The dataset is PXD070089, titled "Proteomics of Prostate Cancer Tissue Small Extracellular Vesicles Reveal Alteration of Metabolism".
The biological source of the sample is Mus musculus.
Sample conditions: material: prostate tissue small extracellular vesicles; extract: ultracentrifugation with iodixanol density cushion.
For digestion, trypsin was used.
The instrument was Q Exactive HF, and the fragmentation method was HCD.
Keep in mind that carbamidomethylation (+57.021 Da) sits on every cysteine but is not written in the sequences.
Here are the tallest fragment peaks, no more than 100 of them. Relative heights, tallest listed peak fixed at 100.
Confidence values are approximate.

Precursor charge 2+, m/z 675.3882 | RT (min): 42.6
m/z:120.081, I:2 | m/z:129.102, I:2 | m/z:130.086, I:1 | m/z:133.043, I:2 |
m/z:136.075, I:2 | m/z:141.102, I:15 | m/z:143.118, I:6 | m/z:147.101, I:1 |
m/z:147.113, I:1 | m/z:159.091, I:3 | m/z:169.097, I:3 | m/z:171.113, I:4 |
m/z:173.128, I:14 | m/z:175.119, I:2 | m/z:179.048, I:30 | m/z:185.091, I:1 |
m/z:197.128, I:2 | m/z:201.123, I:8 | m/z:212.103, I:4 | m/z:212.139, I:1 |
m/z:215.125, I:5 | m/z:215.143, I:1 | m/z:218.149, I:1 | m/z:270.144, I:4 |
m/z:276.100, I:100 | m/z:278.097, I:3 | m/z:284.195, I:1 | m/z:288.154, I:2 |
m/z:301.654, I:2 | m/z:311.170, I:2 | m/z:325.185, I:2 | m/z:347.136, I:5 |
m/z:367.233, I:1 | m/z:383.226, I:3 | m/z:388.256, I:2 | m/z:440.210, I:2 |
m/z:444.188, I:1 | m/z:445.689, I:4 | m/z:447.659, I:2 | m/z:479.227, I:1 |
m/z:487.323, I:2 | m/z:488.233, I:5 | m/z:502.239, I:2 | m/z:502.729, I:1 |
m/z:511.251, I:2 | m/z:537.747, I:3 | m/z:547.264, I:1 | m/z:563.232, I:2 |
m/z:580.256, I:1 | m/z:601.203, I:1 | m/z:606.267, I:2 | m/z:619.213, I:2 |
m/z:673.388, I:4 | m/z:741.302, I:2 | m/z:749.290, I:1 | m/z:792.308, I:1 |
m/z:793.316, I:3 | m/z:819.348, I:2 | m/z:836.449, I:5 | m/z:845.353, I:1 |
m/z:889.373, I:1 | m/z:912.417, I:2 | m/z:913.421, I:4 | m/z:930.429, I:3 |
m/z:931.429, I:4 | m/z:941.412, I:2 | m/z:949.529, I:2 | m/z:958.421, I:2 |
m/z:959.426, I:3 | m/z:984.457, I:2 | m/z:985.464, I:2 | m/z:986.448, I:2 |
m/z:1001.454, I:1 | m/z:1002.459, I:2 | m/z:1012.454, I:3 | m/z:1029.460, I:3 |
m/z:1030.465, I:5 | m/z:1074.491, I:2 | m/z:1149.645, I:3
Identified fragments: [(147.113, "y1 +K"), (218.149, "y2 +A"), (388.256, "y4 +GL"), (487.323, "y5 +V"), (673.388, "y7 +GE"), (836.449, "y8 +Y"), (949.529, "y9 +I"), (1149.645, "y11 +SL"), (201.123, "b2 +TV"), (288.154, "b3 +S"), (129.102, "y1-H2O"), (130.086, "y1-NH3"), (270.144, "b3-H2O"), (383.226, "b4-H2O"), (173.128, "a2"), (136.075, "imm(Y)")]
Call: TVSLIYGEVGLAK
Estimated probability: 0.98
Could also be: none
PTMs: none
Elemental formula: C62H104N14O19
Precursor error: +1.2 ppm
Share of listed intensity explained: 17%
Order taken from the database: T1-V2, G7-E8, G10-L11